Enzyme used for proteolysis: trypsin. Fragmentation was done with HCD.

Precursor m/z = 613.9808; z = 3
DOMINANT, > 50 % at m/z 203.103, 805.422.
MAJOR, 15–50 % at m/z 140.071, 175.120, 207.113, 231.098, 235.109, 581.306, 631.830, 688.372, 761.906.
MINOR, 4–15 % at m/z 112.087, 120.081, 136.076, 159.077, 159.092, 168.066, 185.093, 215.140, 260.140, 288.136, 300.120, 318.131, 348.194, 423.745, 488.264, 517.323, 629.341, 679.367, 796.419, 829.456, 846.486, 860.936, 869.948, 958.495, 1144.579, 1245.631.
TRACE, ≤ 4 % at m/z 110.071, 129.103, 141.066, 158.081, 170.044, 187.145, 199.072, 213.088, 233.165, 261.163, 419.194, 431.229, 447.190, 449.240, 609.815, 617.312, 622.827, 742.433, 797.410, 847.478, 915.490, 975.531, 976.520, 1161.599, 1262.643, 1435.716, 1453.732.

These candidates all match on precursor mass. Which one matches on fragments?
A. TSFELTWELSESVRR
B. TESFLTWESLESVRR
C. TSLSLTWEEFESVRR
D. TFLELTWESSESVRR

Answer B: TESFLTWESLESVRR. The b and y ion matches total 12 for A, 16 for B, 3 for C and 4 for D.

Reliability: 99%
Explained peaks:
- imm. R-NH3, 112.087
- imm. F, 120.081
- imm. W, 159.092
- y1, 175.120
- LT-CO internal, 187.145
- a2, 203.103
- SF-CO internal, 207.113
- b2-H2O, 213.088
- LT internal, 215.140
- b2, 231.098
- FL-CO internal, 233.165
- SF internal, 235.109
- TW-CO internal, 260.140
- FL internal, 261.163
- TW internal, 288.136
- b3-H2O, 300.120
- b3, 318.131
- SFL internal, 348.194
- y7++, 423.745
- b4-H2O, 447.190
- SFLT internal, 449.240
- y8++, 488.264
- y4, 517.323
- y9++, 581.306
- y10-H2O++, 622.827
- y5-NH3, 629.341
- y10++, 631.830
- y11-H2O++, 679.367
- y11++, 688.372
- y12++, 761.906
- y13-H2O++, 796.419
- y13++, 805.422
- y7-NH3, 829.456
- y7, 846.486
- y14-H2O++, 860.936
- y14++, 869.948
- y8-NH3, 958.495
- y8, 975.531
- y9-NH3, 1144.579
- y9, 1161.599
- y10-NH3, 1245.631
- y10, 1262.643